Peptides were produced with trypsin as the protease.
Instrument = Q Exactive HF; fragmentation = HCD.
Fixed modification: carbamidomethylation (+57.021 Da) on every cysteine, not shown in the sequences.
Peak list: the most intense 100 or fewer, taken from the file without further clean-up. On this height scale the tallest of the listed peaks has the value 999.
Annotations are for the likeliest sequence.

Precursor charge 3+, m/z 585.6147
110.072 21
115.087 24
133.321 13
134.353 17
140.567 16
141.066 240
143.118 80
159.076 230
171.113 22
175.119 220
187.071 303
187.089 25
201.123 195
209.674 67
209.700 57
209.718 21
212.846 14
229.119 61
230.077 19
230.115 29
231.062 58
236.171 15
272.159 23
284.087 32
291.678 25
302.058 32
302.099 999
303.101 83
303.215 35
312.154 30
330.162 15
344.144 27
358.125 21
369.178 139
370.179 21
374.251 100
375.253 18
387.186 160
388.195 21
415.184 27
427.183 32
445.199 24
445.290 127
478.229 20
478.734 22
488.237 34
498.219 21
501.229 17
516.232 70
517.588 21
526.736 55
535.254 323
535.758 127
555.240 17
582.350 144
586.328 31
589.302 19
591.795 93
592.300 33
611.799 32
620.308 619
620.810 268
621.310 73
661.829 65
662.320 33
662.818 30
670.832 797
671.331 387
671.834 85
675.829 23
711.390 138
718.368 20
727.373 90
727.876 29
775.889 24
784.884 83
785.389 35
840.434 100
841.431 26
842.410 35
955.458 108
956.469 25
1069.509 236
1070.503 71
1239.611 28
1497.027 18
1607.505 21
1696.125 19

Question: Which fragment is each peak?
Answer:
m/z 175.119: y1 +R
m/z 303.215: y2 +K
m/z 374.251: y3 +A
m/z 445.290: y4 +A
m/z 582.350: y5 +H
m/z 291.678: y5++
m/z 711.390: y6 +E
m/z 840.434: y7 +E
m/z 955.458: y8 +D
m/z 478.229: y8++
m/z 1069.509: y9 +N
m/z 535.254: y9++
m/z 591.795: y10++ +I
m/z 1239.611: y11 +G
m/z 620.308: y11++
m/z 670.832: y12++ +T
m/z 727.373: y13++ +L
m/z 784.884: y14++ +D
m/z 842.410: y15++ +D
m/z 187.071: b2 +AD
m/z 302.099: b3 +D
m/z 415.184: b4 +L
m/z 516.232: b5 +T
m/z 526.736: y9-NH3++
m/z 611.799: y11-NH3++
m/z 661.829: y12-H2O++
m/z 662.320: y12-NH3++
m/z 718.368: y13-H2O++
m/z 775.889: y14-H2O++
m/z 284.087: b3-H2O
m/z 498.219: b5-H2O
m/z 555.240: b6-H2O
m/z 159.076: a2
m/z 387.186: a4
m/z 488.237: a5
m/z 143.118: int(GI-CO)
m/z 171.113: int(GI)
m/z 201.123: int(DL-CO)
m/z 229.119: int(DL)
m/z 230.077: int(ND)
m/z 231.062: int(DD)
m/z 272.159: int(LTG)
m/z 344.144: int(DDL)
m/z 110.072: immonium H
m/z 303.101: b3 iso1
m/z 375.253: y3 iso1
m/z 478.734: y8++ iso1
m/z 535.758: y9++ iso1
m/z 592.300: y10++ iso1
m/z 620.810: y11++ iso1
m/z 621.310: y11++ iso2
m/z 662.818: y12-NH3++ iso1
m/z 671.331: y12++ iso1
m/z 671.834: y12++ iso2
m/z 727.876: y13++ iso1
m/z 785.389: y14++ iso1
m/z 841.431: y7 iso1
m/z 956.469: y8 iso1
m/z 1070.503: y9 iso1

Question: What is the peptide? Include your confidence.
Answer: ADDLTGINDEEHAAKR 99%

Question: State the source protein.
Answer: TSA1-like protein (NAI2, Q9LSB4), residues 209 to 224 (other genes whose proteins hold it: 1).